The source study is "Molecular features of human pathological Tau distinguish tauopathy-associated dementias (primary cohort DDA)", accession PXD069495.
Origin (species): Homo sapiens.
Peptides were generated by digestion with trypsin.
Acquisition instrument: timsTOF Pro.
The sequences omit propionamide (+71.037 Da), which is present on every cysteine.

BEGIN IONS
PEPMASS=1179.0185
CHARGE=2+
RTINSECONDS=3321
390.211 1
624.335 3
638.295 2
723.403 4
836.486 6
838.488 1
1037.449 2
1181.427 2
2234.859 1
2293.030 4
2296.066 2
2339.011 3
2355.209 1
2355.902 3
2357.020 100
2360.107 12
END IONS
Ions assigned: 390.211 = y3; 638.295 = y5; 624.335 = b6; 723.403 = b7; 836.486 = b8; 2357.020 = p
Proposed sequence: IGDPQLVICM[Oxidation]DCSADTM[Oxidation]TNR
Confidence in the match: very likely
Modified residues: oxidation on M10 and oxidation on M17; Formula: C93H157N27O36S4; Theoretical neutral mass: 2356.0167 Da; Bond coverage: 5 of 19; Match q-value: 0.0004; Protein: Adenylate kinase isoenzyme 5 (AK5, Q9Y6K8); Location: 477-496; Taxon: Homo sapiens; Observed mass: 2356.022 Da